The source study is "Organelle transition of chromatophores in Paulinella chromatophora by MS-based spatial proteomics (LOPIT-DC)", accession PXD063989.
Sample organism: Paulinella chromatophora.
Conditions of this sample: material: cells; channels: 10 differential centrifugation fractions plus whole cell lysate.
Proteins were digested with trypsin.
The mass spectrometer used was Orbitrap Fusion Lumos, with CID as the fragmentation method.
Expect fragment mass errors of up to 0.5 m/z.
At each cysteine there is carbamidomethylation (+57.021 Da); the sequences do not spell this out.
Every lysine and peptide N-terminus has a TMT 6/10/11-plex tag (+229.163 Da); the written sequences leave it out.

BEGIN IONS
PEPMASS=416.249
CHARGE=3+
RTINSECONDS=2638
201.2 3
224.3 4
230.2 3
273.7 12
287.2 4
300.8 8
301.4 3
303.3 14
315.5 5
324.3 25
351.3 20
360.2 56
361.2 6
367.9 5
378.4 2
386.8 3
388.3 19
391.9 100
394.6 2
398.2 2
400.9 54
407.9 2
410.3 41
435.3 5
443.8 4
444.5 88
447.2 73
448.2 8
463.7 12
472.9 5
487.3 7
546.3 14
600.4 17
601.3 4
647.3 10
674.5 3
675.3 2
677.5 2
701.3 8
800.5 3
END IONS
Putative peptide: GSLITVSGGAR
Reliability: 0.99
PTMs: only the fixed ones
Chemical formula: C50[13C]4H96N15[15N]O17
Intensity explained: 91%
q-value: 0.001
Measured neutral mass: 1245.725 Da
Order not fixed by the main ion series: S2-L3, G9-R11
Explained peaks: 303.3 y3+; 360.2 y4+; 447.2 y5+; 224.3 y5++; 546.3 y6+; 273.7 y6++; 647.3 y7+; 324.3 y7++; 287.2 b1+; 487.3 b3+; 600.4 b4+; 300.8 b4++; 701.3 b5+; 351.3 b5++; 800.5 b6+; 400.9 b6++; 444.5 b7++; 472.9 b8++; 391.9 b6-H2O++; 435.3 b7-H2O++; 463.7 b8-H2O++; 410.3 p-H2O+++; 361.2 y4+ M+1; 448.2 y5+ M+1; 601.3 b4+ M+1